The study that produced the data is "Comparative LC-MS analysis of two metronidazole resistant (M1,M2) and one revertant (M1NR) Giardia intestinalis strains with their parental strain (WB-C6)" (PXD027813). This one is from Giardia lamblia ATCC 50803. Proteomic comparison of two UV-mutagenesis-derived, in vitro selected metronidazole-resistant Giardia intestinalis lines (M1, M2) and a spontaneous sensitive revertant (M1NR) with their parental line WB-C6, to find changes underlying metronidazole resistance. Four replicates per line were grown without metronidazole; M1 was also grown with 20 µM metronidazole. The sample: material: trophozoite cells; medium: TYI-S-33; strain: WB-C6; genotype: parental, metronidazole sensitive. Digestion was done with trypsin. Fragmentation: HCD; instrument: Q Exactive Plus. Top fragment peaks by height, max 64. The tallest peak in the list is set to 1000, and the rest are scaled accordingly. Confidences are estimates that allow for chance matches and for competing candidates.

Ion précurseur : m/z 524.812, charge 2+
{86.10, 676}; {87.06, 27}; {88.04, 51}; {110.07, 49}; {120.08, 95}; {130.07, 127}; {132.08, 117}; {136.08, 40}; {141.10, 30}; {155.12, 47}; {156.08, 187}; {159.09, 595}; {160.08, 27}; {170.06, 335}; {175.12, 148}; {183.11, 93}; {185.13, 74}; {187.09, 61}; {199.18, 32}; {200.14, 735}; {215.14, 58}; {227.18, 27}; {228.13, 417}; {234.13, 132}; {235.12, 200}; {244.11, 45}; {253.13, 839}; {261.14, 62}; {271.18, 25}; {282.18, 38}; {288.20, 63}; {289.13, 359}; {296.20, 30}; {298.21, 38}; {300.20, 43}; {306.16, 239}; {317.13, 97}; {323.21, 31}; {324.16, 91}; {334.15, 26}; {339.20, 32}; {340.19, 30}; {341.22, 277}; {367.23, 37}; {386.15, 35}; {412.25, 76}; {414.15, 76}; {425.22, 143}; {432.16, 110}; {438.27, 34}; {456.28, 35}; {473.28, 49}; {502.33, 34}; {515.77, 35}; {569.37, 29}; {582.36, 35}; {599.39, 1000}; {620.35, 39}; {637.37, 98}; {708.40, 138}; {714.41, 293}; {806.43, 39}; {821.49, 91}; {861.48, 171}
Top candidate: NLLALVTAPH (weak); alternatively NLIALVTAPH (weak)
Neutral mass: 1047.609 Da
Peak assignments, taking the likeliest candidate:
  86.10 imm L/I
  87.06 a1+
  110.07 imm H
  156.08 y1+
  185.13 LA internal
  199.18 LL-CO internal
  200.14 a2+
  227.18 LL internal
  228.13 b2+
  235.12 y2-H2O+
  253.13 y2+
  298.21 LLA internal
  323.21 b3-H2O+
  341.22 b3+
  412.25 b4+
  425.22 y4+
  637.37 y6+
  708.40 y7+
  821.49 y8+